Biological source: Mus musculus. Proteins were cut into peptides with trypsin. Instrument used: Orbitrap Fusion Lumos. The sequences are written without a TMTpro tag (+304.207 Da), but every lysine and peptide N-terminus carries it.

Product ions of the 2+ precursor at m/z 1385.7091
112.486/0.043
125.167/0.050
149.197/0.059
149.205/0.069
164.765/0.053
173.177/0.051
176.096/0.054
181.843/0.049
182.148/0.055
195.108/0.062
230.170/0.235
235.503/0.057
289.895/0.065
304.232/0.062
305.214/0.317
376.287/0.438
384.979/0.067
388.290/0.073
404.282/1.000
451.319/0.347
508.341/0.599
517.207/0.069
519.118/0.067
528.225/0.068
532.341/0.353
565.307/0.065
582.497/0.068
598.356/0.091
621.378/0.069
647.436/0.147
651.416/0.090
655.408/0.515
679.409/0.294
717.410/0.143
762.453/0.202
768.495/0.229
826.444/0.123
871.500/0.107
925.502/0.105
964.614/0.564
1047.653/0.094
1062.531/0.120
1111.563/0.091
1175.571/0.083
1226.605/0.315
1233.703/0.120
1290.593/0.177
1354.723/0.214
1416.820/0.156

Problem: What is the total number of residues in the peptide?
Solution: It contains 19 residues.

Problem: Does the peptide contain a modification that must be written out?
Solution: Affirmative: oxidation on M4 and oxidation on M13.

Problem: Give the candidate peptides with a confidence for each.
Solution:
#1 VQFM[Oxidation]YGEDPSNAM[Oxidation]PVIFGK | 0.99

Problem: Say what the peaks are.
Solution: 451.319 (y1+); 508.341 (y2+); 655.408 (y3+); 768.495 (y4+); 964.614 (y6+); 404.282 (b1+); 532.341 (b2+); 679.409 (b3+); 826.444 (b4+); 1175.571 (b7+); 1290.593 (b8+); 1047.653 (y7-CH4SO+); 1416.820 (y11-CH4SO+); 1226.605 (b8-CH4SO+); 376.287 (a1+); 651.416 (a3+); 517.207 (int PSNAM[Oxidation]); 305.214 (cleaved tag)

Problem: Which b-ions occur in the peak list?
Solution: b1, b2, b3, b4, b7 and b8.